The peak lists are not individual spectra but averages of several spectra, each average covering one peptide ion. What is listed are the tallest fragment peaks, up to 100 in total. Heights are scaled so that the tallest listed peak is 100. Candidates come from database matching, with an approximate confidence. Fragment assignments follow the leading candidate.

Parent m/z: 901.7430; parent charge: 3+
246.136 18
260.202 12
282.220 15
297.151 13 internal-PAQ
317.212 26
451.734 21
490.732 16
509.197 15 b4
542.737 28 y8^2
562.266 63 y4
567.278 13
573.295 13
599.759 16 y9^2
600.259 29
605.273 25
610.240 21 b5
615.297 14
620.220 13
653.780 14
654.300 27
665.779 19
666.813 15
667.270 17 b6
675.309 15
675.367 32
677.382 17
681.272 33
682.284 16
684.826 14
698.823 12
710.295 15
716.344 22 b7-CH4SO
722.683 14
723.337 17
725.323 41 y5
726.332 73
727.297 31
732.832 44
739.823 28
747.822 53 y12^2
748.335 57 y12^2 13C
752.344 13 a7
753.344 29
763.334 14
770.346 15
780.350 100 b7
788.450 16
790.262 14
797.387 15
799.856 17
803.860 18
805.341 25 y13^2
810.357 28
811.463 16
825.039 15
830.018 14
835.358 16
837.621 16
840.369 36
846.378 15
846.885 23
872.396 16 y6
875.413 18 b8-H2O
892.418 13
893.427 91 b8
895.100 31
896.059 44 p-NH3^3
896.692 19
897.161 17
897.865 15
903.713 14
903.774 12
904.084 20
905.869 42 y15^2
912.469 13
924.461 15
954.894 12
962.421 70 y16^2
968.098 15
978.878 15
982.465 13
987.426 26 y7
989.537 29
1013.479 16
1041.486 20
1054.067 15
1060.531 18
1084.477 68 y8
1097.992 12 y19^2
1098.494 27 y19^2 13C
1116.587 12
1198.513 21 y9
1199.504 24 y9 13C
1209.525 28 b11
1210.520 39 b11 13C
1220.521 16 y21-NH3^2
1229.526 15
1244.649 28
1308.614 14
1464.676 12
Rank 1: VM[Oxidation]DFTGILSNDPAQNPDFYSWNR, 0.99
Molecular formula: C120H171N31O39S | Bonds covered: 13 of 22 | Residues whose order the peaks leave open: V1-F4, S9-N10, P12-Q14, S20-R23

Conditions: The sample was sourced from Zea mays. Tandem mass spectra were obtained by CID.